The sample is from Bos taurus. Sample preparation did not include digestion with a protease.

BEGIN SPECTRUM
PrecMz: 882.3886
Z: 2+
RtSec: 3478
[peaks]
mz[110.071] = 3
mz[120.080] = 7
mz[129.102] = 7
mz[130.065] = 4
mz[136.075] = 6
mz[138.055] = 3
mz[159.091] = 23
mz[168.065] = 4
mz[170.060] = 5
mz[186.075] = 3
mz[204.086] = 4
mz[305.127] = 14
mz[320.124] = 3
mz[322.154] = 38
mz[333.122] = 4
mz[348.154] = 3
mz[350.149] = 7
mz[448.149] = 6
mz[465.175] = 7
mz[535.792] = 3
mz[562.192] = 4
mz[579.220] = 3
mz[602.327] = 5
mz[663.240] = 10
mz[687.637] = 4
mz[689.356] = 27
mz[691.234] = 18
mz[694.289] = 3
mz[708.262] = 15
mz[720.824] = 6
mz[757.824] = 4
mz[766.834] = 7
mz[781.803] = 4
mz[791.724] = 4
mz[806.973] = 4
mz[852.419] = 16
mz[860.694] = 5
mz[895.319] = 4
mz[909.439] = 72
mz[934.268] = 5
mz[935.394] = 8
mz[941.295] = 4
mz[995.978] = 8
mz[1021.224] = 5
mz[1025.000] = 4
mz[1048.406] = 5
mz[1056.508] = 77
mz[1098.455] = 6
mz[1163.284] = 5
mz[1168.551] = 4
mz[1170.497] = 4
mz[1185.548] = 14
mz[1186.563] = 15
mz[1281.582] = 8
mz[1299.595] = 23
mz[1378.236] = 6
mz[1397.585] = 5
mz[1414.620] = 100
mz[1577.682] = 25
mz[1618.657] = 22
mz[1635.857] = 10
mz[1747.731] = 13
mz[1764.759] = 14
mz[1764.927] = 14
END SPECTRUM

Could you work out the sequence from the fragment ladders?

The precursor sits at m/z 882.3886 with charge 2+, so the neutral mass is 1762.763 Da.

y ions read from the C-terminal end; the starting point is water plus a proton (19.018):
y? 602.327: +583.309 = a stretch of undetermined residues
y? 689.356: +87.029 = S
y? 852.419: +163.063 = Y
y? 909.439: +57.020 = G
y? 1056.508: +147.069 = F
y? 1185.548: +129.040 = E
y? 1299.595: +114.047 = N
y? 1414.620: +115.025 = D
y? 1577.682: +163.062 = Y
Remaining mass between the last y ion and MH+: 186.09 = W

The b ions, taken from the N-terminus, build up from a proton (1.007):
b2 350.149: +349.142 = tentatively W + Y, order unknown
b3 465.175: +115.026 = D
b4 579.220: +114.045 = N
b5 708.262: +129.042 = E

Together the steps give WYDNEFGYS<gap 583.309>, with each open stretch written as its mass.

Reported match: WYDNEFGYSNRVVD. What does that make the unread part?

- NRVVD: calculated 583.308, observed 583.309
Whole peptide: calculated 1762.759 Da, measured 1762.763.

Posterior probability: 0.99
Assigned peaks: 120.080 is imm(F) | 136.075 is imm(Y) | 159.091 is imm(W) | 322.154 is a2 | 350.149 is b2 | 465.175 is b3 | 562.192 is b4-NH3 | 579.220 is b4 | 602.327 is y5 | 689.356 is y6 | 691.234 is b5-NH3 | 708.262 is b5 | 757.824 is b12-NH3 2+ | 852.419 is y7 | 895.319 is b7-NH3 | 909.439 is y8 | 1056.508 is y9 | 1185.548 is y10 | 1281.582 is y11-H2O | 1299.595 is y11 | 1397.585 is y12-NH3 | 1414.620 is y12 | 1577.682 is y13